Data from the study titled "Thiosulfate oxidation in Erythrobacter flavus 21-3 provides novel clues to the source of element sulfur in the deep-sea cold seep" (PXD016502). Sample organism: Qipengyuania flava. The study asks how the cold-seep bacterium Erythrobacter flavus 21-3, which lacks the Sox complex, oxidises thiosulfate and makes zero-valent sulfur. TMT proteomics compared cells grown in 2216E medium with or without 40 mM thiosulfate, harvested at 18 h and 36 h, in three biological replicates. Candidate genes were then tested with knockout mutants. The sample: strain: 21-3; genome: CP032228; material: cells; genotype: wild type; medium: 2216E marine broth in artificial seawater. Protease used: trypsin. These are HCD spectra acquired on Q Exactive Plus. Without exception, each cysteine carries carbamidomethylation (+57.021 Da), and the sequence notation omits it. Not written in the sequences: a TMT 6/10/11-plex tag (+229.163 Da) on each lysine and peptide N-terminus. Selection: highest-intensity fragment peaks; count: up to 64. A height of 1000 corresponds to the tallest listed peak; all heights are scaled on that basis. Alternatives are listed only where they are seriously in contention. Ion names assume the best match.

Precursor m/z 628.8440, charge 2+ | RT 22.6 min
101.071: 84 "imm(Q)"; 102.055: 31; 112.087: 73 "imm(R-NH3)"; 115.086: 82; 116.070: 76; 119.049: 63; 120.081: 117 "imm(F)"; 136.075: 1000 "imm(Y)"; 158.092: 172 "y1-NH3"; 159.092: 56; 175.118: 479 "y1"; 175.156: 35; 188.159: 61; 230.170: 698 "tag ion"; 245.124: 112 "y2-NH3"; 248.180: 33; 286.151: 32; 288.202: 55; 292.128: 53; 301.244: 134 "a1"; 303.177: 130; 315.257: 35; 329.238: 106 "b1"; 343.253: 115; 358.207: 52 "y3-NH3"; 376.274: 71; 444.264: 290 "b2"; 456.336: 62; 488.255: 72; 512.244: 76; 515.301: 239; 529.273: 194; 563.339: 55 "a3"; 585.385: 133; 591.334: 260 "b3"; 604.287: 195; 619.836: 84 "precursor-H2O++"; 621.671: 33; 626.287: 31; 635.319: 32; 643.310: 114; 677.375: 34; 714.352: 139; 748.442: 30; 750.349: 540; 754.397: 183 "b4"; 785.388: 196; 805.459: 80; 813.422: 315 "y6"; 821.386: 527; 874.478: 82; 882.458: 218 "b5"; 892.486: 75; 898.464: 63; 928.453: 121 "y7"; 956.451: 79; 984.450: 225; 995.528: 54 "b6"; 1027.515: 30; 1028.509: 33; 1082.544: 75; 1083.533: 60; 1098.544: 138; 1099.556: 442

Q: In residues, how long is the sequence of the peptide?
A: Number of residues: 8.

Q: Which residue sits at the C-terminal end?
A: Arginine (R)

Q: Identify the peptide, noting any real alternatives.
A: {"VDFYQLSR": "99%"}